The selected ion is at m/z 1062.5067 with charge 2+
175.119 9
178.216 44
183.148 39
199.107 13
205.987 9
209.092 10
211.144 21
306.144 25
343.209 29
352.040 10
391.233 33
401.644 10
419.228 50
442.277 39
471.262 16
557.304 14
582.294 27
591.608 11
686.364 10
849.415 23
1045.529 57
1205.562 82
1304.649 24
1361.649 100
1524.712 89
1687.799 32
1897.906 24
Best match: EPPLYYGVC(cam)PVYEDVPAR
Confidence: 0.99
Chemical formula: C98H142N22O29S
Theoretical neutral mass: 2123.0034 Da
Precursor mass error: -2.1 ppm
Matched intensity: 82%
Backbone bonds with an ion: 11 of 17
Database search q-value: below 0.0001
Organism: Homo sapiens
Precursor neutral mass: 2122.999 Da
Residues whose order the peaks leave open: E1-P2, P3-L4, G7-V8, P10-V11, Y12-E13, P16-A17
Labelled peaks:
y1	175.119
y3	343.209
y4	442.277
y5	557.304
y7	849.415
y9	1045.529
y10	1205.562
y12	1361.649
y13	1524.712
y14	1687.799
y16	1897.906
b2-H2O	209.092
b3-H2O	306.144
b4-H2O	419.228
b5-H2O	582.294
a2	199.107
PL-CO internal	183.148
PL internal	211.144
PPLY internal	471.262

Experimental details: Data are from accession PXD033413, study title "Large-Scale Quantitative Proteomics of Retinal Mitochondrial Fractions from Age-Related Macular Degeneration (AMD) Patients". The sample analysed here came from Homo sapiens. Sample conditions: material: retinal pigment epithelium, organelle-enriched fraction; clinical group: early AMD (Minnesota Grading System stage 2). Digestion enzyme: trypsin. The peptides were measured on Orbitrap Fusion Lumos.